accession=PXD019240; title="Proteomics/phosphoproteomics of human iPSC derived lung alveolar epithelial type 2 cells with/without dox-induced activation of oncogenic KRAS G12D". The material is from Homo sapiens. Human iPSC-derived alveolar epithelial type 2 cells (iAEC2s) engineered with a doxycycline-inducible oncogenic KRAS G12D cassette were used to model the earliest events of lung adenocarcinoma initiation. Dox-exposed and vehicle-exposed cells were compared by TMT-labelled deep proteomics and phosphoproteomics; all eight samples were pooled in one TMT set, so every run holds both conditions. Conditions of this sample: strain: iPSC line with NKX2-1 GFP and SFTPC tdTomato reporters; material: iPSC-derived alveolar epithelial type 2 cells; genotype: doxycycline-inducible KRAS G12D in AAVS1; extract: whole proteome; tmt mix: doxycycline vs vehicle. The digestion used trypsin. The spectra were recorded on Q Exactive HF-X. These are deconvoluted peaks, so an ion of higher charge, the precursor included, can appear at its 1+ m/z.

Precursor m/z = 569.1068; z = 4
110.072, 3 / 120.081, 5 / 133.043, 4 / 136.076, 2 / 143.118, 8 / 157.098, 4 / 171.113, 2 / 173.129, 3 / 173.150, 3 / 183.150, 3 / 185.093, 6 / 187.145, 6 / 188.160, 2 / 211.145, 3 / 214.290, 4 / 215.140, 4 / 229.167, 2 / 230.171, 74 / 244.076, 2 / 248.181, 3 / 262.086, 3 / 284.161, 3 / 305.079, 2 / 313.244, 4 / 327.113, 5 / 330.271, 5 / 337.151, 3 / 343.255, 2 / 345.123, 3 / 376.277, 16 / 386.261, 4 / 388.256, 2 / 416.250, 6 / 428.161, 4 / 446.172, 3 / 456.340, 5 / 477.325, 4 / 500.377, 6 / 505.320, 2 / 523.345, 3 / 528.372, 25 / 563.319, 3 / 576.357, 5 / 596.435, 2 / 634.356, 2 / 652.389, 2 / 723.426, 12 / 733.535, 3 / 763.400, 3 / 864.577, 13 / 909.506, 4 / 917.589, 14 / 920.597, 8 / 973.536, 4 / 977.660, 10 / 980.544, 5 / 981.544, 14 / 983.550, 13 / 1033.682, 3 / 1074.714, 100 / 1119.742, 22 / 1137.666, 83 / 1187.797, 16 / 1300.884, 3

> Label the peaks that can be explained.
133.043 [Imm-C(cam)], 143.118 [a2], 171.113 [b2], 230.171 [intact tag], 327.113 [internal PSC[Carbamidomethyl]-H2O], 345.123 [internal PSC[Carbamidomethyl]], 376.277 [y1], 446.172 [internal PSC[Carbamidomethyl]T], 500.377 [a3], 528.372 [b3], 733.535 [y2], 864.577 [y3], 973.536 [b7], 977.660 [y4], 1074.714 [y5], 1187.797 [y6], 1300.884 [y7]

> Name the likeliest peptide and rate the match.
{"GLK[TMT6plex]PSC[Carbamidomethyl]TIIPLMK[TMT6plex]K[TMT6plex]": 0.99}

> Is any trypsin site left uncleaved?
Uncut after K13; total 1.

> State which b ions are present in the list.
b2, b3 and b7.

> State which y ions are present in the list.
y1, y2, y3, y4, y5, y6 and y7.